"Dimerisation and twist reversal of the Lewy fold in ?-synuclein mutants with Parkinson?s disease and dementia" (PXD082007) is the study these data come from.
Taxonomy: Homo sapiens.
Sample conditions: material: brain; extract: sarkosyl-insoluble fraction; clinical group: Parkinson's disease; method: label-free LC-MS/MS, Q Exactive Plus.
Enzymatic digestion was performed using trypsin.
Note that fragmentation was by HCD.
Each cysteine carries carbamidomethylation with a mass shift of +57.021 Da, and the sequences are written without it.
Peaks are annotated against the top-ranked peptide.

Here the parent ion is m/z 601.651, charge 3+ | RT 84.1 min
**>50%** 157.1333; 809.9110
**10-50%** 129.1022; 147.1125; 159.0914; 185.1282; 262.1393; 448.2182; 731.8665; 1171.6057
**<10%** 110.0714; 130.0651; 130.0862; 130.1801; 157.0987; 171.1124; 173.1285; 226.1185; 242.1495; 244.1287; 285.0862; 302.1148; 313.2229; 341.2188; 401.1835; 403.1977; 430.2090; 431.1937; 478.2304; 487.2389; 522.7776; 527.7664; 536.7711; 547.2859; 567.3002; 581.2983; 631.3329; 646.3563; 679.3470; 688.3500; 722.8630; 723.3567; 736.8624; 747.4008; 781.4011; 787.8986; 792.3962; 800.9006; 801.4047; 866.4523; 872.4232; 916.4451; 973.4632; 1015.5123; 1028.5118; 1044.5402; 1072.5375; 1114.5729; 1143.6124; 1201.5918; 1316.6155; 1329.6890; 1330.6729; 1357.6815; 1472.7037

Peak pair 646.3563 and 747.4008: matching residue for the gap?
The match is threonine (T): gap 101.0445, residue mass 101.0477.

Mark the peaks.
129.10 [y1-H2O]; 130.09 [y1-NH3]; 147.11 [y1]; 157.10 [internal-GV]; 157.13 [a2]; 159.09 [immonium W]; 171.11 [internal-IG]; 185.13 [b2]; 242.15 [b3]; 244.13 [y2-H2O]; 262.14 [y2]; 302.11 [internal-WD]; 313.22 [a4]; 341.22 [b4]; 401.18 [internal-VWD]; 430.21 [y3-H2O]; 431.19 [y3-NH3]; 448.22 [y3]; 547.29 [y4]; 567.30 [y9(2+)]; 631.33 [y10(2+)]; 646.36 [y5]; 679.35 [y11-H2O(2+)]; 688.35 [y11(2+)]; 722.86 [y12-H2O(2+)]; 723.36 [y12-NH3(2+)]; 731.87 [y12(2+)]; 747.40 [y6]; 781.40 [y13(2+)]; 800.90 [y14-H2O(2+)]; 801.40 [y14-NH3(2+)]; 809.91 [y14(2+)]; 866.45 [y15(2+)]; 1357.68 [y11-H2O]

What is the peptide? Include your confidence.
AIGVSNQRETTVVWDK (confidence 0.99)